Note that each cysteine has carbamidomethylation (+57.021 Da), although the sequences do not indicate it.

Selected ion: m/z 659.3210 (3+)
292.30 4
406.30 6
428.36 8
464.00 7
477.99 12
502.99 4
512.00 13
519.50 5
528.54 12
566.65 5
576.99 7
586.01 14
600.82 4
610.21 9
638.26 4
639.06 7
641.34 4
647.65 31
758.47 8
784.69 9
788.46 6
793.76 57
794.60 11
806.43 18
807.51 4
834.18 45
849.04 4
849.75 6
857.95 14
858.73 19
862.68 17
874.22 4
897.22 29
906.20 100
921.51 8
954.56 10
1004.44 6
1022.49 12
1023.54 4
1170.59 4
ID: NDLKADTPVTDPHYVGSF
ID confidence: secure
Error: +4.5 ppm
Intensity explained: 65%
From protein: Tyrosinase (GGE66_006743, A0A7W7E3W6)
Species: Rhizobium leguminosarum
Measured neutral mass: 1974.941 Da
Residues the ladder does not order: N1-D2, L3-T7, P12-Y14
Peak assignments: b8(2+) 428.36; b9(2+) 477.99; y9-H2O(2+) 502.99; y9(2+) 512.00; b10-H2O(2+) 519.50; b10(2+) 528.54; b11(2+) 586.01; y11-H2O(2+) 600.82; y11(2+) 610.21; b7 758.47; b14(2+) 784.69; y7-H2O 788.46; y7 806.43; y7 isotope 807.51; b15(2+) 834.18; b16(2+) 862.68; y16(2+) 874.22; b17-H2O(2+) 897.22; b17(2+) 906.20; y8 921.51; b9 954.56; y9 1022.49; y9 isotope 1023.54; b11 1170.59

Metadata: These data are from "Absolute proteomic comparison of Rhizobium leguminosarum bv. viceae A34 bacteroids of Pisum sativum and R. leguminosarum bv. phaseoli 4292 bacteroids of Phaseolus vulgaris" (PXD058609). Bacteroids purified from nodules, proteins acetone-precipitated, reduced, alkylated, digested with trypsin/Lys-C, spiked with Hi3 Phos B standard; nanoACQUITY UPLC 100 min gradient, LTQ-Orbitrap. The protein sample was treated with trypsin for digestion. Mass spectrometer: LTQ Orbitrap. Fragmentation method: CID. Fragment m/z values are accurate only to about 0.5.